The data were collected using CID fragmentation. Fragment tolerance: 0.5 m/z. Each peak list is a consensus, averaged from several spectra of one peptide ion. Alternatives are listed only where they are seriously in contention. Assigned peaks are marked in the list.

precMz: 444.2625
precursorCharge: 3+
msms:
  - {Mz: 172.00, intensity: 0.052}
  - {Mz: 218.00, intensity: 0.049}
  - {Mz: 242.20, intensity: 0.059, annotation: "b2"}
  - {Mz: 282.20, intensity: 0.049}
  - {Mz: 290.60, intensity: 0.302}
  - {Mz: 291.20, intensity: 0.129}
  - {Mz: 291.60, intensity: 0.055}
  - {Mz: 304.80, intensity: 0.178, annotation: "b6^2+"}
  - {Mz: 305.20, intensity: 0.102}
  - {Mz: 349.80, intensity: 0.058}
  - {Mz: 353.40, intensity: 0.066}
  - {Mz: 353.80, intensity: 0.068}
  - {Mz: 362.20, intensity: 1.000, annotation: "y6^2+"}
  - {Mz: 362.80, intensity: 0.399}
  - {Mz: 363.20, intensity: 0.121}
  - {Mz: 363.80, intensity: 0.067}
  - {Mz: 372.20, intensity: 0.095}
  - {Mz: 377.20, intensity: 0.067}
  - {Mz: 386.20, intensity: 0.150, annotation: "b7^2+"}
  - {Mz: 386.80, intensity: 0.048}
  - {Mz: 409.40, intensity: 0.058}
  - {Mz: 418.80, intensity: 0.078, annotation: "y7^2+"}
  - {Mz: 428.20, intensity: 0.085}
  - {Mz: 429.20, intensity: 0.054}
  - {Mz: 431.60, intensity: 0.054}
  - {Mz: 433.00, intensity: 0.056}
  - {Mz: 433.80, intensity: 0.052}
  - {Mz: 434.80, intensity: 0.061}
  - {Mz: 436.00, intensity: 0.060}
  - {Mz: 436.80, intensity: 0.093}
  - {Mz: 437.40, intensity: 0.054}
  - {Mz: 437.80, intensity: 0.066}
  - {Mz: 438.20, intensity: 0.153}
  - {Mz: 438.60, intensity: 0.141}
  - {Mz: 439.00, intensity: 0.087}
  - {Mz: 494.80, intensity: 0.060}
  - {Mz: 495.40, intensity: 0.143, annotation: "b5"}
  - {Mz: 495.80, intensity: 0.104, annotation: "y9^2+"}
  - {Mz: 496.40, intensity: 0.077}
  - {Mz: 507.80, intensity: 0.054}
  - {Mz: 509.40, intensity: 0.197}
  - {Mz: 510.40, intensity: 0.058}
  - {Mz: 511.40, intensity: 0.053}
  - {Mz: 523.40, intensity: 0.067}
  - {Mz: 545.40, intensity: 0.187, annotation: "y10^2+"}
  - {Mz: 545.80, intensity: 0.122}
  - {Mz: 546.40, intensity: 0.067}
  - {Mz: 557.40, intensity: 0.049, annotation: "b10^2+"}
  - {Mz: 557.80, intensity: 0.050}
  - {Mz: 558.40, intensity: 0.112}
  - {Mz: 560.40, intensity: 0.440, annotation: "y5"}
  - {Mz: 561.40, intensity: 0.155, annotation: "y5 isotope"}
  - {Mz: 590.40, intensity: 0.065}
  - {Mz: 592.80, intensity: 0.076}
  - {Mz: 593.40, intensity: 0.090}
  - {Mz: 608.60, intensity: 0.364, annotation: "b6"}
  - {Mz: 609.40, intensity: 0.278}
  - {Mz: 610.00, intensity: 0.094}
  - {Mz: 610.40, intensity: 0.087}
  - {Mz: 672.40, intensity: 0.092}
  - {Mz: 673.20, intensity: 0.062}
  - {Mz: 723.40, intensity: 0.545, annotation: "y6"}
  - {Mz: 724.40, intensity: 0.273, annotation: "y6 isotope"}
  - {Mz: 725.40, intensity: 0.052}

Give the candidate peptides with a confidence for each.
IKVPGIYDQVAK
Assignment confidence: near certain, 99%

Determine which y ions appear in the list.
y5, y6, y7, y9 and y10.